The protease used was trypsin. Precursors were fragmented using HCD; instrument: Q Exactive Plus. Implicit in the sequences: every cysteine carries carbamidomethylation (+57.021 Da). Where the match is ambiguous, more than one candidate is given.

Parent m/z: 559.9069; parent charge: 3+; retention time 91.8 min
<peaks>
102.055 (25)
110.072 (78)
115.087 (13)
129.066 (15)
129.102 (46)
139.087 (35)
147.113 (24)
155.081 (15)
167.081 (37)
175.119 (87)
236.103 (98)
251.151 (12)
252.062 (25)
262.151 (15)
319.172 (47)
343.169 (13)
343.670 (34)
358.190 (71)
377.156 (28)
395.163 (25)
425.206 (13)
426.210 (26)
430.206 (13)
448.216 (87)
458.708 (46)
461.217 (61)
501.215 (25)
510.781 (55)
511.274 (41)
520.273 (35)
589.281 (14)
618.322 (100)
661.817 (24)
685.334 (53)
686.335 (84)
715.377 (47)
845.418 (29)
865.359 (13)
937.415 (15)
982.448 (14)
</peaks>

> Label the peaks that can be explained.
m/z 175.119: y(1) +R
m/z 262.151: y(2) +S
m/z 319.172: y(3) +G
m/z 448.216: y(4) +E
m/z 618.322: y(6) +GL
m/z 715.377: y(7) +P
m/z 358.190: y(7)²⁺
m/z 395.163: b(3) +EQH
m/z 430.206: y(4)-H2O
m/z 661.817: y(13)-H3PO4²⁺
m/z 377.156: b(3)-H2O
m/z 865.359: b(8)-H3PO4
m/z 102.055: a(1)
m/z 155.081: int PG
m/z 251.151: int HL
m/z 110.072: imm H

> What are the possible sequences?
{"EQHLGCGT[Phospho]PGLEGSR": "high, 99%"}